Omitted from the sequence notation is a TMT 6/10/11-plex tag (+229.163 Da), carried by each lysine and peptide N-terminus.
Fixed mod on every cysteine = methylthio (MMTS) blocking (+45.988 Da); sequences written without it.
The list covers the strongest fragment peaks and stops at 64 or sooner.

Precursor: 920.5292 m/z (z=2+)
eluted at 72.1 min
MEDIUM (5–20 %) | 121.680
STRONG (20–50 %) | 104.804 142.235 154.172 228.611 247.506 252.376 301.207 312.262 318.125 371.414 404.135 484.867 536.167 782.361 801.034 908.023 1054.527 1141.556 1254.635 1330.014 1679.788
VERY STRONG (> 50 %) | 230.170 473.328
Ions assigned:
| m/z | ion |
|---|---|
| 230.17 | whole tag |
| 301.21 | b1 |
| 473.33 | y2 |
| 1054.53 | b8 |
| 1141.56 | b9 |
| 1254.64 | b10 |
Match: ASSESSYLSILPK
How sure: probable
Formula: C77[13C]8H140N16[15N]2O26
Precursor mass error: +2.3 ppm
Share of listed intensity explained: 43%
Protein match: Pleckstrin homology like domain family B member 2 (PHLDB2, U3KMJ1)
Position in protein: 600-612
Taxon: Oryctolagus cuniculus
Measured neutral mass: 1839.044 Da
Order not shown by the fragments: S2-L8, P12-K13

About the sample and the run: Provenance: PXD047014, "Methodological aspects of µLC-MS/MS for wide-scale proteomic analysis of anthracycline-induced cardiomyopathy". The sample is from Oryctolagus cuniculus. Proteins were subjected to digestion with trypsin. Data were collected with HCD fragmentation on Q Exactive.